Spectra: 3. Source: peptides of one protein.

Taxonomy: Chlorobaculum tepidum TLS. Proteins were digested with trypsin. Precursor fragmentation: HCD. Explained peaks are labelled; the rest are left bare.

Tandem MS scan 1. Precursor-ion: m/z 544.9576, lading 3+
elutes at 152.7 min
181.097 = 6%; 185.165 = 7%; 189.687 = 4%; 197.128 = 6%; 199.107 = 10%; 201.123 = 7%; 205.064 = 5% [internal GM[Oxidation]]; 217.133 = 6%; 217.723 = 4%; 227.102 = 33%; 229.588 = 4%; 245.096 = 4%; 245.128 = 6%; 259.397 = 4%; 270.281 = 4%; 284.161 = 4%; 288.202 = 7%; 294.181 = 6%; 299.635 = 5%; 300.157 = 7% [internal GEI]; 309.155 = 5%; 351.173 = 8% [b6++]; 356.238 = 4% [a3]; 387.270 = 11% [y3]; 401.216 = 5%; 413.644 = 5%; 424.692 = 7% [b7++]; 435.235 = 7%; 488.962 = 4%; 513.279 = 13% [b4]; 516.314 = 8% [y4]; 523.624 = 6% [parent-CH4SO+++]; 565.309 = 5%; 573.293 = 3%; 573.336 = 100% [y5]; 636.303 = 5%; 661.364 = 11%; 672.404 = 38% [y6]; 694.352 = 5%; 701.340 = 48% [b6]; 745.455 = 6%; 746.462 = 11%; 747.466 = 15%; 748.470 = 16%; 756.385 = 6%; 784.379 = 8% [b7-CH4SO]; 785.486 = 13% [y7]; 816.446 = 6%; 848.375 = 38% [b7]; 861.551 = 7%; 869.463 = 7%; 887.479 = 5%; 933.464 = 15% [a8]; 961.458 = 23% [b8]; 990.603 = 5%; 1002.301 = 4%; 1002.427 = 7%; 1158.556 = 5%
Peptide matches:
#1 RLNEMGM[Oxidation]LVGEIVR, 0.98

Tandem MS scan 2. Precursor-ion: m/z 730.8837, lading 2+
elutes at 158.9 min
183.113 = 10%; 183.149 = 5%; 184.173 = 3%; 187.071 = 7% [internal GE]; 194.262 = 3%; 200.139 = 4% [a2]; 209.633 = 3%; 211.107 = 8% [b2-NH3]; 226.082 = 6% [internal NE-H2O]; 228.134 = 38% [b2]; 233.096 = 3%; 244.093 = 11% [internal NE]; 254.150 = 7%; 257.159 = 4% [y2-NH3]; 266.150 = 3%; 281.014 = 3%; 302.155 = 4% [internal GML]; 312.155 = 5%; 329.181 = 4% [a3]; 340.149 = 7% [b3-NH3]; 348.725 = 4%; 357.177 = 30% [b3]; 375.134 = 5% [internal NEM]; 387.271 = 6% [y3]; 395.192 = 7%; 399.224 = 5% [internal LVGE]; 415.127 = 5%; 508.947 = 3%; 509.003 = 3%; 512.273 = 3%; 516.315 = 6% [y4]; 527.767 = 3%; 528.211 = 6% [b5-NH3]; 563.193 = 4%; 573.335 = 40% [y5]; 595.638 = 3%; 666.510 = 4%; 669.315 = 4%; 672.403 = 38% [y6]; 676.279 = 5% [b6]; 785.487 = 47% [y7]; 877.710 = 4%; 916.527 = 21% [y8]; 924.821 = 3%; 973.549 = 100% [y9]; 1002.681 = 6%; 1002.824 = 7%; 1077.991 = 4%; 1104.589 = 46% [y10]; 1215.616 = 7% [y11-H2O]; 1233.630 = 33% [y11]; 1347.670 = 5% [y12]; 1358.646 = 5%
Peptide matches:
#1 LNEMGMLVGEIVR, 0.99

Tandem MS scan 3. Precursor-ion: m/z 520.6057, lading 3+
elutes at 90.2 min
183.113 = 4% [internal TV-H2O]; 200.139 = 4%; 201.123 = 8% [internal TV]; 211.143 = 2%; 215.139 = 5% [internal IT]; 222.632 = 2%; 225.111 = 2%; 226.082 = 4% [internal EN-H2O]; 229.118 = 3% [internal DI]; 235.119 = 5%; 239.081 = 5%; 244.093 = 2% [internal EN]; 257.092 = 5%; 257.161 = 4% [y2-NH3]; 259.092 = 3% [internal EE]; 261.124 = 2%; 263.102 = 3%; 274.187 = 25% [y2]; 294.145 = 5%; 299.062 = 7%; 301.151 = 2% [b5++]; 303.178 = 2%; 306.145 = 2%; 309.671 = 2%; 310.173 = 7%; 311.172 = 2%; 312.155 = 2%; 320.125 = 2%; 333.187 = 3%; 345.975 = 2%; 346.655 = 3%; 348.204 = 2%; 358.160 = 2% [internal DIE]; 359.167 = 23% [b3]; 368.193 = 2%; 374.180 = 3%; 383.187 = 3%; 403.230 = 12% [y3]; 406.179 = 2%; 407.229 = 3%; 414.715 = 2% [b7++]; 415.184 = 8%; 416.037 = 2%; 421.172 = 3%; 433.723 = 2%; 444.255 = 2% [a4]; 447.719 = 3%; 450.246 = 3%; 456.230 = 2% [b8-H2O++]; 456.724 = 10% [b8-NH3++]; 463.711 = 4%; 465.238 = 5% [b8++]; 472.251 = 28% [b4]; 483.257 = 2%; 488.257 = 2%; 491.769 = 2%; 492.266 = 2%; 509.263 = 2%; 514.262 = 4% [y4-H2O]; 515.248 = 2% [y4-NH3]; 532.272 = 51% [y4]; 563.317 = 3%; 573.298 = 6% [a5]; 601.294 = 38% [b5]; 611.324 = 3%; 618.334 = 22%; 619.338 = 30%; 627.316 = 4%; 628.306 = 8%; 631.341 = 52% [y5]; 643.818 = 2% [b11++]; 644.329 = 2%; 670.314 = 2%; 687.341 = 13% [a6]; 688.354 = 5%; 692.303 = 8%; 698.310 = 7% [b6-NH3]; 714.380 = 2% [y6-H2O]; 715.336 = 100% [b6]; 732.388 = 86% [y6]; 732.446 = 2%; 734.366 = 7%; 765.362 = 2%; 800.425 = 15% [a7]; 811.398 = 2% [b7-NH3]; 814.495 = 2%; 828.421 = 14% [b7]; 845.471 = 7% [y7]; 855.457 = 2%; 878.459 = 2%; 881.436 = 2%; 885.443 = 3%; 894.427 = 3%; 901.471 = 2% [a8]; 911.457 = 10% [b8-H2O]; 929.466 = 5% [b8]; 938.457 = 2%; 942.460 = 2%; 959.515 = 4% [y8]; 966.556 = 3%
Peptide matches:
#1 RSDIENITVEEVR, 0.99

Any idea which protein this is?
Ferrous iron transport protein A (feoA-1, Q8KBP2).

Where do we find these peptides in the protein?
RLNEMGMLVGEIVR (26-39), LNEMGMLVGEIVR (27-39), RSDIENITVEEVR (63-75).

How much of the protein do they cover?
Coverage: 27 of 75 residues, 36%.